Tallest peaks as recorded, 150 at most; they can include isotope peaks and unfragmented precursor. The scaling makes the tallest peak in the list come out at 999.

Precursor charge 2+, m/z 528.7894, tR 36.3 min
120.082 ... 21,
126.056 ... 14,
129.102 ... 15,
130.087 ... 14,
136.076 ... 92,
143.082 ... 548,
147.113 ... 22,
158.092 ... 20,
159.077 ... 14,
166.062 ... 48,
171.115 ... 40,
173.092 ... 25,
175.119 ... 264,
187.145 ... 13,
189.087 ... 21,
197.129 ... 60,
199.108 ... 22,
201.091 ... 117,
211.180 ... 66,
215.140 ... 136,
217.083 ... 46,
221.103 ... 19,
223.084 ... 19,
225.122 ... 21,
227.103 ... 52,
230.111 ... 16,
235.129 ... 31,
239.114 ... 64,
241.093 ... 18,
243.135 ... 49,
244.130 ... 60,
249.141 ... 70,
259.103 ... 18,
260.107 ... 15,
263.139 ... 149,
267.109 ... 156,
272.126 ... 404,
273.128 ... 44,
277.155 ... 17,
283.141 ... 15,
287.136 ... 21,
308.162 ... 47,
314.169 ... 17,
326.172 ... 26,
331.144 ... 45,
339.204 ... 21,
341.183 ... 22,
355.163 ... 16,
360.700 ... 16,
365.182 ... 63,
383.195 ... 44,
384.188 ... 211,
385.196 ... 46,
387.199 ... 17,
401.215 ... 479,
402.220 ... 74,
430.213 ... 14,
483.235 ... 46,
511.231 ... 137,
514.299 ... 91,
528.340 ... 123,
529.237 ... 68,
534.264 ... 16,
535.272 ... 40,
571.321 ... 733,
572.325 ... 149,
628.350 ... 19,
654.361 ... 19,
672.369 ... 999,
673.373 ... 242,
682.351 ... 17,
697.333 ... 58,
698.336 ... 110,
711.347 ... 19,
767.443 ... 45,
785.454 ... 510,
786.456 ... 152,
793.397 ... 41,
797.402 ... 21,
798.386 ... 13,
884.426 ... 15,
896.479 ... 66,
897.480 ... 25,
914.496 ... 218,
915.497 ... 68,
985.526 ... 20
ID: AAELTGLPER
Assignment confidence: 99%
Matched intensity: 73%
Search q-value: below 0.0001
Species: Brucella abortus
Measured neutral mass: 1055.564 Da
Residues the ladder does not order: P8-E9
Ion assignments: 143.082 b2; 158.092 y1-NH3; 159.077 TG internal; 171.115 GL internal; 175.119 y1; 187.145 LT-CO internal; 197.129 LT-H2O internal; 199.108 PE-CO internal; 215.140 LT internal; 225.122 EL-H2O internal; 227.103 PE internal; 243.135 EL internal; 244.130 a3; 272.126 b3; 273.128 b3 iso1; 277.155 y5-H2O++; 287.136 y2-NH3; 314.169 AEL internal; 384.188 y3-NH3; 401.215 y3; 402.220 y3 iso1; 514.299 y4; 571.321 y5; 572.325 y5 iso1; 654.361 y6-H2O; 672.369 y6; 673.373 y6 iso1; 767.443 y7-H2O; 785.454 y7; 786.456 y7 iso1; 896.479 y8-H2O; 897.480 y8-H2O iso1; 914.496 y8; 915.497 y8 iso1; 985.526 y9

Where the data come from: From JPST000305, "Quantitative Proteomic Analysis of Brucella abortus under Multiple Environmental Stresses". The sample analysed here came from Brucella abortus. Sample details: strain: 104-M; material: cells. Cleaved with trypsin. Acquisition instrument: Q Exactive.